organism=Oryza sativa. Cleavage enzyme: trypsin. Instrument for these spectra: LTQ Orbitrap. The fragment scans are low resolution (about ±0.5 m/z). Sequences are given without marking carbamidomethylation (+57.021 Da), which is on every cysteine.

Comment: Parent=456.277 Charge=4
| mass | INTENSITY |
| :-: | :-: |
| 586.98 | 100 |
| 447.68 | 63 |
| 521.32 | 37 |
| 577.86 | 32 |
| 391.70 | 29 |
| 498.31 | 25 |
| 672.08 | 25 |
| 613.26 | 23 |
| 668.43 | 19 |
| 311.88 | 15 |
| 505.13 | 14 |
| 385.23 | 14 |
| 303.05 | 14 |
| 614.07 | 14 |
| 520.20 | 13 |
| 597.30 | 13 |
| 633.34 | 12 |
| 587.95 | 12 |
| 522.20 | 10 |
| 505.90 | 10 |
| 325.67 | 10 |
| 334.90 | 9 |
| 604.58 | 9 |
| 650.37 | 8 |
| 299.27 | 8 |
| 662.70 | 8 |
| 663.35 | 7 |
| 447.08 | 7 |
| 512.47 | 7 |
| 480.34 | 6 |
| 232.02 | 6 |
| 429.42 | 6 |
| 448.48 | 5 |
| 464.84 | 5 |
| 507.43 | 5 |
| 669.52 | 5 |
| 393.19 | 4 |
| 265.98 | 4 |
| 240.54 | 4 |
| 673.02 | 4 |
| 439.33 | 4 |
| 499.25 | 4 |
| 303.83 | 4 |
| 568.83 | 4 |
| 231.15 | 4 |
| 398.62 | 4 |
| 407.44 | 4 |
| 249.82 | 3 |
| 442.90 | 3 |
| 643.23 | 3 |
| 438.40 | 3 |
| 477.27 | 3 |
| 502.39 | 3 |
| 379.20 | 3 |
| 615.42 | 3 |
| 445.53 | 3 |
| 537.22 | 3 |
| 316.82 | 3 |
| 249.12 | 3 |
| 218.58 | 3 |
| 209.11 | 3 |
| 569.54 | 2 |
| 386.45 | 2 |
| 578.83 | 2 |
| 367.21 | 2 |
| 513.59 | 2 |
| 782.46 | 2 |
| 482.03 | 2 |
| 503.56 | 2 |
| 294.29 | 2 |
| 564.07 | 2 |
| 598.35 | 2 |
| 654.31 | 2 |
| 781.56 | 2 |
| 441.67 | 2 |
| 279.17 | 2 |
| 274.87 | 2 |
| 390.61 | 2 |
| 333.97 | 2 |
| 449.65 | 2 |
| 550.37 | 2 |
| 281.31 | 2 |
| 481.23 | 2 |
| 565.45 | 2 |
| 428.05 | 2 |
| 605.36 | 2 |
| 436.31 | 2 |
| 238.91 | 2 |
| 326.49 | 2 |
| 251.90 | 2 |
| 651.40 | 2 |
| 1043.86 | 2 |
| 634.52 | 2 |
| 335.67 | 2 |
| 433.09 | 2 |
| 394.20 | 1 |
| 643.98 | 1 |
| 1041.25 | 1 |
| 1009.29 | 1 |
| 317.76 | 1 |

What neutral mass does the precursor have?
1821.079 Da = 4 × (m/z − 1.00728).

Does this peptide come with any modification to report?
Negative.

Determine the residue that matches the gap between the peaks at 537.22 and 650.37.
Difference 113.15, in line with leucine or isoleucine (L/I) (residue mass 113.08).

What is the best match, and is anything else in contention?
KHLTGIYDLIAVLTHK (99%)

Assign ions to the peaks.
385.23 y3; 498.31 y4; 597.30 y5; 668.43 y6; 334.90 y6(2+); 781.56 y7; 447.68 y8(2+); 505.13 y9(2+); 586.98 y10(2+); 672.08 y12(2+); 379.20 b3; 537.22 b5; 650.37 b6; 325.67 b6(2+); 464.84 b8(2+); 521.32 b9(2+); 577.86 b10(2+); 613.26 b11(2+); 367.21 y3-H2O; 249.12 b2-NH3; 633.34 b6-NH3; 604.58 b11-H2O(2+); 391.70 y10(3+) or y7(2+); 499.25 y4 iso1; 598.35 y5 iso1; 634.52 b6-NH3 iso1; 651.40 b6 iso1; 669.52 y6 iso1

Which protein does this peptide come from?
Ubiquitin carboxyl-terminal hydrolase (Os01g0550100, Q0JM15), residues 401 to 416; the same sequence is also encoded elsewhere (other genes: 1).

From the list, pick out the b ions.
b3, b5, b6, b8, b9, b10 and b11.

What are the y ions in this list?
y3, y4, y5, y6, y7, y8, y9, y10 and y12.